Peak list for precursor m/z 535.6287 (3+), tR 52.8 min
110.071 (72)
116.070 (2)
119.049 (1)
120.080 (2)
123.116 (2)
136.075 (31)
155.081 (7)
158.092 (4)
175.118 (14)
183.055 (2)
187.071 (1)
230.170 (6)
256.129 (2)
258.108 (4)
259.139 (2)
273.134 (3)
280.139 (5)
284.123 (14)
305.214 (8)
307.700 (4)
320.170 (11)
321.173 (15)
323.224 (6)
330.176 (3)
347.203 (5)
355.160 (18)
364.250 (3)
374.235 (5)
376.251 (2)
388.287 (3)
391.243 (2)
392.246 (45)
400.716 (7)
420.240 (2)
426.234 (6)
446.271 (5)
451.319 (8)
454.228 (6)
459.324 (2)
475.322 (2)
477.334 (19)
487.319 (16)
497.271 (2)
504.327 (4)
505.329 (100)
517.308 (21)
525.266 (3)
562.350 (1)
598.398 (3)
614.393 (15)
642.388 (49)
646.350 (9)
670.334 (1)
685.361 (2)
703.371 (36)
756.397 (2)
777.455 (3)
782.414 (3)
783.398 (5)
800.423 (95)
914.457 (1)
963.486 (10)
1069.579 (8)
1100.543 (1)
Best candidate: [TMTpro]-SIHYPGEAVATR
Probability: 0.99
Precursor mass error: -0.0 ppm
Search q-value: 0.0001
Source protein: Glutamine--fructose-6-phosphate aminotransferase [isomerizing] 2 (Gfpt2, Q9Z2Z9)
Neutral mass: 1603.864 Da
Annotated peaks:
110.071 (72) imm(H)
116.070 (2) unassigned
119.049 (1) unassigned
120.080 (2) unassigned
123.116 (2) unassigned
136.075 (31) imm(Y)
155.081 (7) int(PG)
158.092 (4) y1-NH3
175.118 (14) y1
183.055 (2) unassigned
187.071 (1) int(GE)
230.170 (6) unassigned
256.129 (2) unassigned
258.108 (4) int(GEA)
259.139 (2) y2-NH3
273.134 (3) unassigned
280.139 (5) unassigned
284.123 (14) int(PGE)
305.214 (8) cleaved tag
307.700 (4) unassigned
320.170 (11) unassigned
321.173 (15) unassigned
323.224 (6) unassigned
330.176 (3) y3-NH3
347.203 (5) y3
355.160 (18) int(PGEA)
364.250 (3) a1
374.235 (5) unassigned
376.251 (2) unassigned
388.287 (3) unassigned
391.243 (2) unassigned
392.246 (45) b1
400.716 (7) y8 2+
420.240 (2) unassigned
426.234 (6) unassigned
446.271 (5) y4
451.319 (8) unassigned
454.228 (6) int(PGEAV)
459.324 (2) unassigned
475.322 (2) unassigned
477.334 (19) a2
487.319 (16) b2-H2O
497.271 (2) unassigned
504.327 (4) unassigned
505.329 (100) b2
517.308 (21) y5
525.266 (3) int(PGEAVA)
562.350 (1) unassigned
598.398 (3) unassigned
614.393 (15) a3
642.388 (49) b3
646.350 (9) y6
670.334 (1) unassigned
685.361 (2) y7-H2O
703.371 (36) y7
756.397 (2) unassigned
777.455 (3) unassigned
782.414 (3) y8-H2O
783.398 (5) y8-NH3
800.423 (95) y8
914.457 (1) unassigned
963.486 (10) y9
1069.579 (8) unassigned
1100.543 (1) y10

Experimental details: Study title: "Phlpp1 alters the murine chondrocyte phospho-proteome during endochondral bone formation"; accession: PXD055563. Source species: Mus musculus. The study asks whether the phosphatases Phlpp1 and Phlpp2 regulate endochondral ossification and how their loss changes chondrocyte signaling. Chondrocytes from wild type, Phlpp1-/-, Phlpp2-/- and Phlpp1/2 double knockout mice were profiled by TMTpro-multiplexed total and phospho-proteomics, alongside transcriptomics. Sample details: material: chondrocytes; extract: total protein (unenriched); fraction: 12. The sample was digested using trypsin. MS used: Orbitrap Fusion Lumos.